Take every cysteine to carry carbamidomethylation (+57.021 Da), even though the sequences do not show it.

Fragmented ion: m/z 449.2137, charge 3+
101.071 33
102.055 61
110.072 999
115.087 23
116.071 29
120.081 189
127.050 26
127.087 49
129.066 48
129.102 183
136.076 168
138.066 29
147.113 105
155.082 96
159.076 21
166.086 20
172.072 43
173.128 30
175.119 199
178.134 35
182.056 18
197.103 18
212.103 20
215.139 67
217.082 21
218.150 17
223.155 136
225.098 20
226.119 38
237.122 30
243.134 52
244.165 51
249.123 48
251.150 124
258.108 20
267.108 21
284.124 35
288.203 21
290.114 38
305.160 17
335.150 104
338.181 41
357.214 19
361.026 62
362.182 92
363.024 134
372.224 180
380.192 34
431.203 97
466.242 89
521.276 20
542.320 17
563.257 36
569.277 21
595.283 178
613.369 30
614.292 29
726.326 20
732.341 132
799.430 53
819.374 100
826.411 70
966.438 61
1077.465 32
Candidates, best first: {"HLEFSHEQYR": 0.99}
Chemical formula: C60H84N18O18
Calculated monoisotopic mass: 1344.6211 Da
Share of listed intensity explained: 60%
Backbone bonds with an ion: 8 of 9
From protein: N-acetylneuraminate-9-phosphate synthase (NANS, A0A8C0T1V3)
Order not shown by the fragments: H1-L2
What each peak is: Imm-H at 110.072 | y_1+ at 175.119 | Imm-F at 120.081 | y_4+ at 595.283 | Imm-Y at 136.076 | a_2+ at 223.155 | y_5+ at 732.341 | b_2+ at 251.150 | y_6+ at 819.374 | b_3-H2O+ at 362.182 | y_3+ at 466.242 | internal LE-CO at 215.139 | Imm-E at 102.055 | y_7+ at 966.438 | internal LE at 243.134 | y_2+ at 338.181 | b_3+ at 380.192 | Imm-Q at 101.071 | y_8-H2O+ at 1077.465 | b_5+ at 614.292 | internal HE at 267.108 | internal SH at 225.098 | internal EQ at 258.108 | internal SH-CO at 197.103

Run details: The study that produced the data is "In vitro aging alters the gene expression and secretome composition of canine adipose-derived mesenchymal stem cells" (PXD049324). The sample was taken from Canis lupus familiaris. Sample conditions: strain: adipose-derived mesenchymal stem cells; material: secretome (conditioned culture medium); health: healthy donor; medium: serum-free DMEM low glucose, 48 h; extract: TCA/deoxycholate protein precipitation, trypsin digest. Protease: trypsin. Measured on Q Exactive Plus.